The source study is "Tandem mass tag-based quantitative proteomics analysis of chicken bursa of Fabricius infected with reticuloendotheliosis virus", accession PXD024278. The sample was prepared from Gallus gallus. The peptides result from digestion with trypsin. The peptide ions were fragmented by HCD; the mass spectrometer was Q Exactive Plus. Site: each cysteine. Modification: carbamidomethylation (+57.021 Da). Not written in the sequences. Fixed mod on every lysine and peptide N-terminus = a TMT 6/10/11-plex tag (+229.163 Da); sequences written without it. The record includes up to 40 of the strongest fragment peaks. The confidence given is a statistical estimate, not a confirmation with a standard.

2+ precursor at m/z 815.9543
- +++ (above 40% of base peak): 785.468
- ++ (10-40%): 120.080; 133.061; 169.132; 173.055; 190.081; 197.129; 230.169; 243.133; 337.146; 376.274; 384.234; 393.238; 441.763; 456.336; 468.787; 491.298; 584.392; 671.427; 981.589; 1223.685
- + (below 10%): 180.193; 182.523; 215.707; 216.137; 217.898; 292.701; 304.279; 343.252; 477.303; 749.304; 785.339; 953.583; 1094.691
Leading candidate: LLQSNPVLEAFGN (confidence 99%)
Formula: C71[13C]4H120N17[15N]O22; Bonds covered: 9 of 12; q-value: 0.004; Precursor neutral mass: 1629.894 Da
Assigned peaks:
120.080 → immonium F
133.061 → y(1)
169.132 → int PV-CO
173.055 → y(2)-NH3
190.081 → y(2)
197.129 → int PV
230.169 → intact tag
243.133 → int LE
337.146 → y(3)
343.252 → b(1)
456.336 → b(2)
584.392 → b(3)
671.427 → b(4)
785.468 → b(5)
981.589 → b(7)